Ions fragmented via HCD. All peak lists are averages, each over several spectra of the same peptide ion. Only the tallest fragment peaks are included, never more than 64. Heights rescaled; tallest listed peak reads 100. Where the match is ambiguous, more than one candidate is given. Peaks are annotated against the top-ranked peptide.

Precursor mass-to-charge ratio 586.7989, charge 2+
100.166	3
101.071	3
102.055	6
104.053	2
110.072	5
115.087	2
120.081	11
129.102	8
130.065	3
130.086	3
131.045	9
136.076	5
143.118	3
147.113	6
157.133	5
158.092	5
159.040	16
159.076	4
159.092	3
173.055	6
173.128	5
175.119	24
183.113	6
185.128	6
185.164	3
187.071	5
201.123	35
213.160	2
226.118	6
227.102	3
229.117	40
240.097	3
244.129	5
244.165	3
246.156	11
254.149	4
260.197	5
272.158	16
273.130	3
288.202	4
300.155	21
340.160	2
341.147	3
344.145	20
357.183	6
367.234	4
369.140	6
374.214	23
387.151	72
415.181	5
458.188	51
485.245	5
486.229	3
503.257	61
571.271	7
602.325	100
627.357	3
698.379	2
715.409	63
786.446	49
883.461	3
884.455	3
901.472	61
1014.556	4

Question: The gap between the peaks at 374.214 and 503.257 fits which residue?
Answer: The interval measures 129.043 and matches glutamate (E), residue mass 129.043.

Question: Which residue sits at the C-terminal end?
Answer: It is arginine (R).

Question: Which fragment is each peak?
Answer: 175.119: y1 +R; 246.156: y2 +A; 374.214: y3 +Q; 503.257: y4 +E; 602.325: y5 +V; 715.409: y6 +L; 786.446: y7 +A; 901.472: y8 +D; 1014.556: y9 +I; 159.040: b1 +(+43.01)-D; 387.151: b3 +ID; 458.188: b4 +A; 571.271: b5 +L; 158.092: y1-NH3; 485.245: y4-H2O; 486.229: y4-NH3; 698.379: y6-NH3; 883.461: y8-H2O; 884.455: y8-NH3; 369.140: b3-H2O; 131.045: a1; 244.129: a2; 157.133: AL-CO internal; 159.076: DA-CO internal; 185.128: AL internal; 185.164: LV-CO internal; 187.071: DA internal; 201.123: ID-CO internal; 213.160: LV internal; 229.117: ID internal; 300.155: IDA internal; 101.071: imm(Q); 102.055: imm(E)

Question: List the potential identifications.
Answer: {"(+43.01)-DIDALVEQAR": "99%"}

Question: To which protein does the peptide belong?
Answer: Uncharacterized protein YbeL (ybeL, P0AAT9), residues 25 to 34.

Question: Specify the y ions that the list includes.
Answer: y1, y2, y3, y4, y5, y6, y7, y8 and y9.